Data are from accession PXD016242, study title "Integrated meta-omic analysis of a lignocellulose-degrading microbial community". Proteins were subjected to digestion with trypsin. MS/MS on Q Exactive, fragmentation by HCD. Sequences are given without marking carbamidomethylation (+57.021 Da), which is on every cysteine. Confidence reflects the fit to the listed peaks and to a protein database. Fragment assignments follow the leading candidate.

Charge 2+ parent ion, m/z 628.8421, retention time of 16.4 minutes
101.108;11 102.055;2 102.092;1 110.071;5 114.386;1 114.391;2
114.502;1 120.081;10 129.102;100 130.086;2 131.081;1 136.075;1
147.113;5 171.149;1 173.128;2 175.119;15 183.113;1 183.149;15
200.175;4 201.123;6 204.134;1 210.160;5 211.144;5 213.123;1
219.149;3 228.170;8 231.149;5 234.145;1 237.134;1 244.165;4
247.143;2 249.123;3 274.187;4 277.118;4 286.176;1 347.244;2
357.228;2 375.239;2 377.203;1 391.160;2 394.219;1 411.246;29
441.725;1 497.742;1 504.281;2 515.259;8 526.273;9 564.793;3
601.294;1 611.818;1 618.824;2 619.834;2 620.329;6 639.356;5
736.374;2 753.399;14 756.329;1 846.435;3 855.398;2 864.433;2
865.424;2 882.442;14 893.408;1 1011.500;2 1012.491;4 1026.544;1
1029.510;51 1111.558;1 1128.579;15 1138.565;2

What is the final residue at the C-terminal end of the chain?
R = arginine.

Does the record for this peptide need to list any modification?
Nope.

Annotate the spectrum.
175.119 [y1 +R], 274.187 [y2 +V], 411.246 [y3 +H], 526.273 [y4 +D], 639.356 [y5 +I], 753.399 [y6 +N], 377.203 [y6^2+], 1128.579 [y9 +IFD], 564.793 [y9^2+], 504.281 [b4], 846.435 [b7 +NID], 394.219 [y3-NH3], 736.374 [y6-NH3], 1111.558 [y9-NH3], 601.294 [b5-NH3], 101.108 [a1], 619.834 [precursor-H2O^2+], 620.329 [precursor-NH3^2+], 110.071 [imm H], 120.081 [imm F]

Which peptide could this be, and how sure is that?
- KIFDNIDHVR [99%]

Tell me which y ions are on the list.
y1, y2, y3, y4, y5, y6 and y9.

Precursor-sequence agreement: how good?
Calc. m/z 628.8409, error +1.9 ppm.